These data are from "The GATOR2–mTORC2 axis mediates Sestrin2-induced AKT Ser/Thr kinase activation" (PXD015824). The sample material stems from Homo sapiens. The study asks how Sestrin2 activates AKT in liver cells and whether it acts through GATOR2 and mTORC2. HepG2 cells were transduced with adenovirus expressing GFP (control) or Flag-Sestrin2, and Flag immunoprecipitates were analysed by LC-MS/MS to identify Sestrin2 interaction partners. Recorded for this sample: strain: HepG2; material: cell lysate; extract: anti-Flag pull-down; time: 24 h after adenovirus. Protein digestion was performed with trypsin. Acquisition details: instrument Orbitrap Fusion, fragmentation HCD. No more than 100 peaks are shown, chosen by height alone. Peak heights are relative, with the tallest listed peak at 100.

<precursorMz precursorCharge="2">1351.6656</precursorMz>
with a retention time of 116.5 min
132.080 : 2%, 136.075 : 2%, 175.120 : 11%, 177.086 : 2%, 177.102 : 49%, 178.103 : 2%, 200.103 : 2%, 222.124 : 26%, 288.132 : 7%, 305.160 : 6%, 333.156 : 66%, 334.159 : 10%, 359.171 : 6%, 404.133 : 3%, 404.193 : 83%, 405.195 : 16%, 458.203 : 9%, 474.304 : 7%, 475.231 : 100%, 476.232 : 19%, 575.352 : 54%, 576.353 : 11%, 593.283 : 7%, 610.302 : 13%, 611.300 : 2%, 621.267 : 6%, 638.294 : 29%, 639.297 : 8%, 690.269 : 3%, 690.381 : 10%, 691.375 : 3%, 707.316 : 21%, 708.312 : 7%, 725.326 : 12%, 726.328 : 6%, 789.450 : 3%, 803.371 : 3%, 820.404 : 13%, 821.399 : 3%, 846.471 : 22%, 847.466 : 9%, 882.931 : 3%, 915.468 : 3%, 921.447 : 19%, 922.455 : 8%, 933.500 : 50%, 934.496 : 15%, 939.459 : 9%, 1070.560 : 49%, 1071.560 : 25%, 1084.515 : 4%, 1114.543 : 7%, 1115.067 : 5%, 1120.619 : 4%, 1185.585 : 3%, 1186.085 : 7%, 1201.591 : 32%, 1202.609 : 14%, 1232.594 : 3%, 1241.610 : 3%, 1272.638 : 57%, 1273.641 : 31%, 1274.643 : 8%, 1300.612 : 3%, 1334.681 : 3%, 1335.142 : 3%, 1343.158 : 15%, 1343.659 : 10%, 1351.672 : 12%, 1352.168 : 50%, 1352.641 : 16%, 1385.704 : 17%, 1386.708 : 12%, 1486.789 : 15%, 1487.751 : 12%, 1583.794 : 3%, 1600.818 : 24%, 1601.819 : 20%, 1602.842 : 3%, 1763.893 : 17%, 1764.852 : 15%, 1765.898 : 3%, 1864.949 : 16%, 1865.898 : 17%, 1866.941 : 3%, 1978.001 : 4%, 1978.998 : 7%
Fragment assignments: 136.075 imm Y; 175.120 y1; 177.102 a1; 200.103 QA internal; 305.160 a2; 333.156 b2; 334.159 b2 isotope; 404.193 b3; 405.195 b3 isotope; 458.203 b4-NH3; 474.304 y4; 475.231 b4; 476.232 b4 isotope; 575.352 y5; 576.353 y5 isotope; 610.302 a5; 611.300 a5 isotope; 621.267 b5-NH3; 638.294 b5; 639.297 b5 isotope; 690.381 y6; 707.316 b6-H2O; 725.326 b6; 726.328 b6 isotope; 789.450 y7; 820.404 b7-H2O; 846.471 y8; 921.447 b8-H2O; 922.455 b8-H2O isotope; 933.500 y9; 934.496 y9 isotope; 939.459 b8; 1070.560 y10; 1071.560 y10 isotope; 1084.515 b9-H2O; 1114.543 y20²⁺; 1185.585 y22²⁺; 1186.085 y22²⁺ isotope; 1201.591 y11; 1272.638 y12; 1273.641 y12 isotope; 1274.643 y12 2nd isotope; 1343.158 p-NH3²⁺; 1343.659 p-NH3²⁺ isotope; 1351.672 p²⁺; 1385.704 y13; 1386.708 y13 isotope; 1486.789 y14; 1583.794 y15-NH3; 1600.818 y15; 1601.819 y15 isotope; 1763.893 y16; 1864.949 y17; 1978.001 y18; 1978.998 y18 isotope
Top hit: (cam)-FQAAYSLTYNTIAMHSGVDTSVLR
Confidence in the match: 75%
Measured neutral mass: 2701.317 Da